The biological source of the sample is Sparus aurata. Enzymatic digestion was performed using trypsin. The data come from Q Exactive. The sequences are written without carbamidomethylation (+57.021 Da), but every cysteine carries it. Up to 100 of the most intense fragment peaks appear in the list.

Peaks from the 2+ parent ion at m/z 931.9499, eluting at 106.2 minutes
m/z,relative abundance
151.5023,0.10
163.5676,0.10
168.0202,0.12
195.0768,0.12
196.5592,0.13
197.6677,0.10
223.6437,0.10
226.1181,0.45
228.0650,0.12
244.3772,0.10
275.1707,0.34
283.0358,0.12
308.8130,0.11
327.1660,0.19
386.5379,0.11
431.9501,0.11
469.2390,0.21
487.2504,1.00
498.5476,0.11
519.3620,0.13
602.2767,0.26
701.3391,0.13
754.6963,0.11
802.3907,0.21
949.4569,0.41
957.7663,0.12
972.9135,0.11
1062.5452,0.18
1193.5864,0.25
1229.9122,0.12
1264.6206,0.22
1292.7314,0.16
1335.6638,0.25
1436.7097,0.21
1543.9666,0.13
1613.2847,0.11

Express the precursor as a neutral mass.
It comes to 1861.885 Da, via (m/z − 1.00728) × 2.

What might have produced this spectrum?
NSPQTAAMLFTVDPDAGK (99%)

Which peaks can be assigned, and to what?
{"487.2504": "y(5)", "226.1181": "int(PQ)", "949.4569": "y(9)", "275.1707": "y(3)", "602.2767": "y(6)", "1193.5864": "y(11)", "1335.6638": "y(13)", "1264.6206": "y(12)", "802.3907": "y(8)", "469.2390": "y(5)-H2O", "1436.7097": "y(14)", "327.1660": "int(PQT)", "1062.5452": "y(10)", "701.3391": "y(7)"}

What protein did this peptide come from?
Alanine--tRNA ligase (AARS, A0A671VHR4), residues 889 to 906.

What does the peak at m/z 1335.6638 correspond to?
The annotation at m/z 1335.6638 is y(13), which stands for the last 13 residues (AAMLFTVDPDAGK), charge 1+.